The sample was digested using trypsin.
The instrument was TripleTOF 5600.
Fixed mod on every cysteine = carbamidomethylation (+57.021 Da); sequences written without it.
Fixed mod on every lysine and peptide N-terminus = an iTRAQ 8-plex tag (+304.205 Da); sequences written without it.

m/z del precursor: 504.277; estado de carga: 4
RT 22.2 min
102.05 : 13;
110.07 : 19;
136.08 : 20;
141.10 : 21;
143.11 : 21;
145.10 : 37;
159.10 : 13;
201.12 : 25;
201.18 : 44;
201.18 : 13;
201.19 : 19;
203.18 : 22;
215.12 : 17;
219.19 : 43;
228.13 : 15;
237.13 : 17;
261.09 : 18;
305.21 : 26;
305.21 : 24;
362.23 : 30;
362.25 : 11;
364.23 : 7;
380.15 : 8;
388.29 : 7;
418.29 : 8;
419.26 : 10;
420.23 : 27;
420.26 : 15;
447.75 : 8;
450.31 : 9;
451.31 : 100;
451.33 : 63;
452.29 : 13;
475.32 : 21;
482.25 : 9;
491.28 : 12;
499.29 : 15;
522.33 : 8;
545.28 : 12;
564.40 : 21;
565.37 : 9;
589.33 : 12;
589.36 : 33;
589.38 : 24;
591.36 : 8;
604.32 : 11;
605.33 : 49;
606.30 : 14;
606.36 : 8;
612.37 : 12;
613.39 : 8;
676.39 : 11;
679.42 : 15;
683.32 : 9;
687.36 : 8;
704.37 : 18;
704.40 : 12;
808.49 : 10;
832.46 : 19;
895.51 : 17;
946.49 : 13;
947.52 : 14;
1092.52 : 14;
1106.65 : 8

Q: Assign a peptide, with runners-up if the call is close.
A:
#1 DANVQMEVATSLK (0.99)

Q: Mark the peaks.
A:
ion	m/z
y1 +K	451.31
y2 +L	564.40
b1 +D	420.23
b2 +A	491.28
b3 +N	605.33
b4 +V	704.40
b5 +Q	832.46
b7 +ME	1092.52
b4-NH3	687.36
b6-NH3	946.49
a4	676.39
immonium E	102.05
whole tag	305.21

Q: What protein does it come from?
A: AIG1-type G domain-containing protein (Ahy_A02g007260, A0A445EC73), residues 996 to 1008 (other genes whose proteins hold it: 1).

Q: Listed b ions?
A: b1, b2, b3, b4, b5 and b7.